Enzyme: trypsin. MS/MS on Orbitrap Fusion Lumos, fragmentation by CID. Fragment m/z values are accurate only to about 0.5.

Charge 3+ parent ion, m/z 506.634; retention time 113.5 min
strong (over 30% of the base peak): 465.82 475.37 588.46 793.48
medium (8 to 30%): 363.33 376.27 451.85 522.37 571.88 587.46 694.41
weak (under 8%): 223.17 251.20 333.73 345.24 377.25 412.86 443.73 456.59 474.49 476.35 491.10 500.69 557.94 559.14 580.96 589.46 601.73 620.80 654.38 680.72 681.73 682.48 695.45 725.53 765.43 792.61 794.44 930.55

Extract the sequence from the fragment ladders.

The precursor at m/z 506.634, charge 3+, has a neutral mass of 1516.880 Da.

Series: y; read from: C-terminus; start: water plus a proton (19.018):
y1 376.27: +357.25 = K(+229.16)
y2 475.37: +99.10 = V
y3 588.46: +113.09 = L/I
y4 725.53: +137.07 = H
MH+ minus the last y ion: 792.36 = a gap that this step does not resolve

b series | from N-terminus | start H+ (1.007):
b1 345.24: +344.23 = D with the terminal +229.16
b3 694.41: +349.17 = a gap consistent with W + Y
b4 793.48: +99.07 = V
b5 930.55: +137.07 = H
Taking water and the last b ion from MH+ leaves 569.33 = a gap that this step does not resolve

Result: [TMT6plex]-D[349.17]VHLVK[TMT6plex], incomplete where a mass is shown. Leu and Ile weigh the same, so both are written L.

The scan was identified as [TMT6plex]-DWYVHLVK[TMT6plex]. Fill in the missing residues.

WY accounts for the 349.17 gap (calc. 349.143).
Calculated mass 1516.881 Da; observed 1516.880 Da.

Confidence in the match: very strong, 99%
Labelled peaks: y1 376.27; y2 475.37; y3 588.46; y4 725.53; y4^2+ 363.33; y5^2+ 412.86; y7^2+ 587.46; b1 345.24; b3 694.41; b4 793.48; b5 930.55; b5^2+ 465.82; b6^2+ 522.37; b7^2+ 571.88; precursor-H2O^3+ 500.69; y1 iso1 377.25; y2 iso1 476.35; y3 iso1 589.46; b3 iso1 695.45; b4 iso1 794.44